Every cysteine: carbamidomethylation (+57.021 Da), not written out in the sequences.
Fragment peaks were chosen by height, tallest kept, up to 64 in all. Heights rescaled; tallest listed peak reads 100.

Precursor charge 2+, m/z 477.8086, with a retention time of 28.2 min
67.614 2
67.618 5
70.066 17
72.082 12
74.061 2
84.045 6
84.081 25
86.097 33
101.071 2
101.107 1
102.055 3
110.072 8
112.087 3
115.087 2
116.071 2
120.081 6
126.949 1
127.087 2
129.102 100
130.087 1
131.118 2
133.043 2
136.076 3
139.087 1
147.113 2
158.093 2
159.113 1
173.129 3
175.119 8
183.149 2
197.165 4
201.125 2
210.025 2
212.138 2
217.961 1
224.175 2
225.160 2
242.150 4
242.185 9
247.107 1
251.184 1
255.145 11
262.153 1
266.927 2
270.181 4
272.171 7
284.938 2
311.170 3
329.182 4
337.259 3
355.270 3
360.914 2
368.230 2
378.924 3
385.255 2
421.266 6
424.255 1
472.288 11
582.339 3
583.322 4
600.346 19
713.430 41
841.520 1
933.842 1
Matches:
- KILQLPSR (likely, 75%)
- anything else (unlikely, 25%)
Peak annotations:
70.066 immonium P
84.045 immonium Q-NH3
84.081 immonium K-NH3
86.097 immonium L/I
101.071 immonium Q
101.107 a1
112.087 immonium R-NH3
158.093 y1-NH3
175.119 y1
224.175 b2-H2O
225.160 b2-NH3
242.185 b2
262.153 y2
337.259 b3-H2O
355.270 b3
472.288 y4
582.339 y5-H2O
583.322 y5-NH3
600.346 y5
713.430 y6

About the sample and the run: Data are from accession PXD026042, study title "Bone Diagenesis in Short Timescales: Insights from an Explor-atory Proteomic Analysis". Taxon: Rattus rattus. The sample: material: limb bone; extract: acid-insoluble guanidine hydrochloride extract. The digestion used trypsin. Analysis was carried out on Q Exactive HF.